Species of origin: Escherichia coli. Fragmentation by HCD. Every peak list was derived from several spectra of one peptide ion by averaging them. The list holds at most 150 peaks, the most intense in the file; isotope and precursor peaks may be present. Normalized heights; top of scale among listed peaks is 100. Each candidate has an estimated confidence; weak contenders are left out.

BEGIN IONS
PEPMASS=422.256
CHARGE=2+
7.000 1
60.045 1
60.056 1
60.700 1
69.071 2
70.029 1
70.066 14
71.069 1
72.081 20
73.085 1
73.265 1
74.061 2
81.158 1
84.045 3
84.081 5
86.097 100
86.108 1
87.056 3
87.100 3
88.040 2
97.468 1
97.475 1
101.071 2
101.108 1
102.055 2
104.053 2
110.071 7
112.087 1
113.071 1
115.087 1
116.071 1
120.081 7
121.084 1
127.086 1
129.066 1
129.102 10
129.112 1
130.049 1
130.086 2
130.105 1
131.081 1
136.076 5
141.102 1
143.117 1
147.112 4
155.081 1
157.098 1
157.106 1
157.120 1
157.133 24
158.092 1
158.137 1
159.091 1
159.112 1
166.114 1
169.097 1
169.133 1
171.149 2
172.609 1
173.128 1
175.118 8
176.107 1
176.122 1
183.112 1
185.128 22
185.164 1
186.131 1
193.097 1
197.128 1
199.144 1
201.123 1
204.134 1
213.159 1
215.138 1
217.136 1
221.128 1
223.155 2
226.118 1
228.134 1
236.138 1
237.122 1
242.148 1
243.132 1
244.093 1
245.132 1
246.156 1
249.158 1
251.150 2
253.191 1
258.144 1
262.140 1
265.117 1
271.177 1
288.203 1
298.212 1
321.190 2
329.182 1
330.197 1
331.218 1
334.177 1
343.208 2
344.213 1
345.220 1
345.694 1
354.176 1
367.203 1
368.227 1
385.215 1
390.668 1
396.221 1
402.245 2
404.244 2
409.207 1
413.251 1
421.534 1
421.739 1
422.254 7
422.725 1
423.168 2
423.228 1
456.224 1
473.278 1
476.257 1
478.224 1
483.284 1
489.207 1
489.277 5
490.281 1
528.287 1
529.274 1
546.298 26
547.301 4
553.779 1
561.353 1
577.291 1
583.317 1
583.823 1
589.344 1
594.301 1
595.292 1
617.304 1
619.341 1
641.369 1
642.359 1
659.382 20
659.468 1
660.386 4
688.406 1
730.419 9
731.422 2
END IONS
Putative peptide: IAIGSGGLR
Confidence: 0.99
Elemental formula: C36H66N12O11 | Calculated mass: 842.4974 Da | Intensity explained: 62% | Source protein: Peptidoglycan glycosyltransferase MrdB (mrdB, P0ABG7) | Protein positions: 233-241 | Taxon: Escherichia coli | Order not shown by the fragments: none
Fragment annotation:
60.045 immonium S
86.097 immonium L/I
87.100 immonium L/I iso1
112.087 immonium R-NH3
129.112 immonium R
157.106 y1-H2O
157.133 a2
158.092 y1-NH3
158.137 a2 iso1
175.118 y1
176.122 y1 iso1
185.128 b2
186.131 b2 iso1
228.134 internal GGL
236.138 y5-H2O^2+
242.148 internal AIG
258.144 internal IGS
271.177 y2-NH3
288.203 y2
298.212 b3
321.190 y7-H2O^2+
329.182 internal AIGS
330.197 y7^2+
385.215 y4-NH3
402.245 y4
413.251 p-H2O^2+
422.254 p^2+
489.277 y5
490.281 y5 iso1
528.287 y6-H2O
529.274 y6-NH3
546.298 y6
547.301 y6 iso1
641.369 y7-H2O
642.359 y7-NH3
659.382 y7
660.386 y7 iso1
730.419 y8
731.422 y8 iso1